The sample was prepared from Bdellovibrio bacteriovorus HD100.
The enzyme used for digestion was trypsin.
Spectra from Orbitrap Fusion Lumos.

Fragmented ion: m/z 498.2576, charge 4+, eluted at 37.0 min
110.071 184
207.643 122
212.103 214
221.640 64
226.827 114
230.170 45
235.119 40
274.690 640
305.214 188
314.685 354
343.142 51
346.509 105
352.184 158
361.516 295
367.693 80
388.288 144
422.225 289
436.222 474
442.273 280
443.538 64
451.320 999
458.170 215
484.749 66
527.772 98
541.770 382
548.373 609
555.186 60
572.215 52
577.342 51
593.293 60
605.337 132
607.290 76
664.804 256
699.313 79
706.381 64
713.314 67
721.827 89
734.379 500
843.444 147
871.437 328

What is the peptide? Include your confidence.
- (tmtpro)-HYEHPNMDNPK(tmtpro) 99%

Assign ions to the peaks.
451.320: y1
548.373: y2
274.690: y2(2+)
442.273: b1
221.640: b1(2+)
605.337: b2
734.379: b3
367.693: b3(2+)
871.437: b4
436.222: b4(2+)
484.749: b5(2+)
541.770: b6(2+)
361.516: b6(3+)
607.290: b7(2+)
664.804: b8(2+)
443.538: b8(3+)
721.827: b9(2+)
713.314: b9-NH3(2+)
577.342: a2
706.381: a3
843.444: a4
212.103: int. PN
235.119: int. HP
343.142: int. PNM
458.170: int. PNMD
572.215: int. PNMDN
110.071: imm(H)
305.214: whole tag